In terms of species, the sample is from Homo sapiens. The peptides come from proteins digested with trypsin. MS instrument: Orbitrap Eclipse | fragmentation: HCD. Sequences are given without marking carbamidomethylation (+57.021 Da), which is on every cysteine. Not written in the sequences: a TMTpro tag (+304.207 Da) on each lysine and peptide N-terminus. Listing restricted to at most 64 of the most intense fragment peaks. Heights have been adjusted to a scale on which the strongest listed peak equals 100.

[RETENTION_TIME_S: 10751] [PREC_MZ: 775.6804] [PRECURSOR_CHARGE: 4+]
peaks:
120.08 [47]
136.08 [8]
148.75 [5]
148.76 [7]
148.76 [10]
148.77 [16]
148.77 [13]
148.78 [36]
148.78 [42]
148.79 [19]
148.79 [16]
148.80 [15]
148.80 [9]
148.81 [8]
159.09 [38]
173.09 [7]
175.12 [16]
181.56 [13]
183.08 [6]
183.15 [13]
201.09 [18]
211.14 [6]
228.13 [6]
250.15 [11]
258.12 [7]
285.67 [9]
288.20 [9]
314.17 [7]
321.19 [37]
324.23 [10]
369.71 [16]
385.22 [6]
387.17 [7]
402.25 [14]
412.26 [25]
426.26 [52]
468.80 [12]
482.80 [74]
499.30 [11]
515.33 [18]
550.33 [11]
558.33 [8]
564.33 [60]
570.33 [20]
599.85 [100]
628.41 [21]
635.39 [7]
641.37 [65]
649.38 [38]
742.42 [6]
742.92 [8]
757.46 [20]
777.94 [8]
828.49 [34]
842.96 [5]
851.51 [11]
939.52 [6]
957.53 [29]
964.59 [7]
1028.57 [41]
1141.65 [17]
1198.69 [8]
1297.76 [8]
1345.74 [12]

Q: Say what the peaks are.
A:
175.12: y1
288.20: y2
402.25: y3
515.33: y4
628.41: y5
757.46: y6
828.49: y7
957.53: y8
1028.57: y9
1141.65: y10
1345.74: y12
499.30: b2
250.15: b2²⁺
570.33: b3
285.67: b3²⁺
641.37: b4
321.19: b4²⁺
369.71: b5²⁺
851.51: b6
426.26: b6²⁺
964.59: b7
482.80: b7²⁺
564.33: b8²⁺
1198.69: b9
599.85: b9²⁺
1297.76: b10
649.38: b10²⁺
742.42: b11²⁺
777.94: b12²⁺
385.22: y3-NH3
939.52: y8-H2O
173.09: AE-CO internal
183.08: AE-H2O internal
183.15: PI-CO internal
201.09: AE internal
211.14: PI internal
228.13: LN internal
258.12: WA internal
314.17: LAE internal
324.23: PIL internal
387.17: WAE internal
558.33: PILYA internal
120.08: imm F
136.08: imm Y
159.09: imm W
742.92: b11²⁺ M+1

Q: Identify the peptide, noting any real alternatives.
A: GHAAPILYAVWAEAGFLAEAELLNLR (very strong)

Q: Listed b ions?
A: b2, b3, b4, b5, b6, b7, b8, b9, b10, b11 and b12.